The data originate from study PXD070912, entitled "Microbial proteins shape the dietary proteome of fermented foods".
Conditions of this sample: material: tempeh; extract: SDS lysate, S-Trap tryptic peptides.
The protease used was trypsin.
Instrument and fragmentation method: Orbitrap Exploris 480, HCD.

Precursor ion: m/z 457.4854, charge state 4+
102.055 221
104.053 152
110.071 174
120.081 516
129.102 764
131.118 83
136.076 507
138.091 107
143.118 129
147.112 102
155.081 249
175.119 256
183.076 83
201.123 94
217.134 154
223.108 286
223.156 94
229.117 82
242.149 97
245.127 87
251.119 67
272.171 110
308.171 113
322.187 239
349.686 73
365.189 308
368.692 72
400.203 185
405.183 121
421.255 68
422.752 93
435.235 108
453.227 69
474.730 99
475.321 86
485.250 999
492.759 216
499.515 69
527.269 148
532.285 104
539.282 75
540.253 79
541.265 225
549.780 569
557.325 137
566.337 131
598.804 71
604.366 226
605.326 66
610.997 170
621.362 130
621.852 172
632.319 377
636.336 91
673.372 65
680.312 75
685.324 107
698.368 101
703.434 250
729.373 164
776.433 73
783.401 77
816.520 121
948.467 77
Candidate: LKVREDENNPFYFR
Estimated confidence: high, 90%
Modified residues: none; Elemental formula: C83H123N23O24; Explained intensity: 42%; Precursor neutral mass: 1825.912 Da
Annotated peaks: y1 (175.119) | y2 (322.187) | y3 (485.250) | y4 (632.319) | y5 (729.373) | y5++ (365.189) | b8++ (492.759) | b9++ (549.780) | b9-NH3++ (541.265) | precursor-NH3++++ (453.227) | imm(E) (102.055) | imm(F) (120.081) | imm(Y) (136.076)
Another precursor seems to contribute: LQESVIVEISKK (3+, m/z 458.27): y1 (147.112) | b2 (242.149) | y4 (475.321) | y5 (604.366) | y6 (703.434) | y7 (816.520)